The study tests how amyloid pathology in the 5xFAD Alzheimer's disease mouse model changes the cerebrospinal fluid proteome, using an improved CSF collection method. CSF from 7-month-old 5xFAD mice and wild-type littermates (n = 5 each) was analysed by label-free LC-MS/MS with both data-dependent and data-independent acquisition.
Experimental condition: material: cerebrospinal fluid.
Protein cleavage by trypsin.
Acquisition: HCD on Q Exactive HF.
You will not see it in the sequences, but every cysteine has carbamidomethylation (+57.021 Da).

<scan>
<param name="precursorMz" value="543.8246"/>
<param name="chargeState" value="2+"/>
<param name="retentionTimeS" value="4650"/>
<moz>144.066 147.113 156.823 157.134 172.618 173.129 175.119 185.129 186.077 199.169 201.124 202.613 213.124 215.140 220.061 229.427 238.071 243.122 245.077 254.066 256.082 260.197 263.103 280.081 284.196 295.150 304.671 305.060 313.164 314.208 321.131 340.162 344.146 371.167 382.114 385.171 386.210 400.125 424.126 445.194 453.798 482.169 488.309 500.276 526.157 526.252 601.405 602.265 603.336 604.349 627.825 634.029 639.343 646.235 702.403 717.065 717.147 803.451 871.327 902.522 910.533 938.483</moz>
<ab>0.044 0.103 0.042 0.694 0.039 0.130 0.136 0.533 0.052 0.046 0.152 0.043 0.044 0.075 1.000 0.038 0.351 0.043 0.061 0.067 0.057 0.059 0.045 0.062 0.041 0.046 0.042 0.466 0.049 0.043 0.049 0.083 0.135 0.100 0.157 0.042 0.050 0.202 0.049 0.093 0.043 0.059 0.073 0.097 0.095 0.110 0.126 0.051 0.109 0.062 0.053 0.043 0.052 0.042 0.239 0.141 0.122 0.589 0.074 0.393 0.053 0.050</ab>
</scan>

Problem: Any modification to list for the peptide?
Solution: The answer is no.

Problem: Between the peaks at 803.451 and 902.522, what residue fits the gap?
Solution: Gap: 99.071 | Match: valine (V) | Residue mass: 99.068

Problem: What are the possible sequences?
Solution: ALVTVDEVLK
Probability: 0.99
Other possibilities: nothing close

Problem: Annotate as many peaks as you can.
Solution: {"157.134": "a2", "803.451": "y7", "185.129": "b2", "902.522": "y8", "702.403": "y6", "344.146": "internal VDE", "603.336": "y5", "147.113": "y1", "445.194": "internal TVDE", "488.309": "y4", "260.197": "y2", "314.208": "internal LVT", "284.196": "b3"}

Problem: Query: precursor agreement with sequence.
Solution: Theoretical m/z = 543.8239, thus error = +1.3 ppm.